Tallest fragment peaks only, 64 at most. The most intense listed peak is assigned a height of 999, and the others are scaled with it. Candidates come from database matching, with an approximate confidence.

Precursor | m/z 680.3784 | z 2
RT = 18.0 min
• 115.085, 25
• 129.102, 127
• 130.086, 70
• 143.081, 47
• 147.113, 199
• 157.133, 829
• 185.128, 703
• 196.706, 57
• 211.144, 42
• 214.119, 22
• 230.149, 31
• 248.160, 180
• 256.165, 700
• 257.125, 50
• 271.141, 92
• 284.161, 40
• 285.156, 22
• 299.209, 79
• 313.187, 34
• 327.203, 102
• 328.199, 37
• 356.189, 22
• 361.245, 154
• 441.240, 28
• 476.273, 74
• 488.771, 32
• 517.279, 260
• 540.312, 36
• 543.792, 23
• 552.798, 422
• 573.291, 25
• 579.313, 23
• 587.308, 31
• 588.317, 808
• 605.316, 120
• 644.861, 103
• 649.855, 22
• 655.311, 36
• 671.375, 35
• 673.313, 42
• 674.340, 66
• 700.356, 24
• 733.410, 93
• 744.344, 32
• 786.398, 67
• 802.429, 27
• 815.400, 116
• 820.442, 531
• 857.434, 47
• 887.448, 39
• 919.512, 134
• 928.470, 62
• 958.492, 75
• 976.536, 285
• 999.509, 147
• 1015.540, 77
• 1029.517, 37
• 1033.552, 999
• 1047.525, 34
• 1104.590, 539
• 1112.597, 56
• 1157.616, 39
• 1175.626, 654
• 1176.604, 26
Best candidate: AIAAGGVSKEDLTK 0.99
Mass error: +1.3 ppm; Explained intensity: 89%; Bonds covered: 13 of 13; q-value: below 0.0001; Source protein: Cytochrome b-c1 complex subunit 2, mitochondrial (SMACR_07797, A0A8S8ZML6); Protein positions: 347-360; Species: Sordaria macrospora; Residues whose order the peaks leave open: none
Peaks accounted for: y1+ 147.113, y2+ 248.160, y3+ 361.245, y4+ 476.273, y5+ 605.316, y6+ 733.410, y7+ 820.442, y8+ 919.512, y9+ 976.536, y9++ 488.771, y10+ 1033.552, y10++ 517.279, y11+ 1104.590, y11++ 552.798, y12+ 1175.626, y12++ 588.317, y13++ 644.861, b2+ 185.128, b3+ 256.165, b4+ 327.203, b7+ 540.312, b11+ 999.509, b12+ 1112.597, y1-H2O+ 129.102, y1-NH3+ 130.086, y2-H2O+ 230.149, y5-H2O+ 587.308, y7-H2O+ 802.429, y10-H2O+ 1015.540, y11-H2O++ 543.792, y12-H2O+ 1157.616, y12-H2O++ 579.313, a2+ 157.133, a4+ 299.209, precursor-H2O++ 671.375, internal-AA-CO 115.085, internal-AA 143.081, internal-GGV 214.119, internal-AAGG 257.125, internal-AGGV 285.156, internal-IAAG 313.187

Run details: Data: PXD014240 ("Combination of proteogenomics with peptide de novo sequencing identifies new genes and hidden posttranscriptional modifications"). Source species: Sordaria macrospora. Recorded for this sample: strain: R19027 (wild type); genotype: wild type; genome: PRJNA391581; material: mycelium; time: 7 days; medium: BMM liquid medium; method: trypsin digestion, pH 8. The proteins had been digested by trypsin.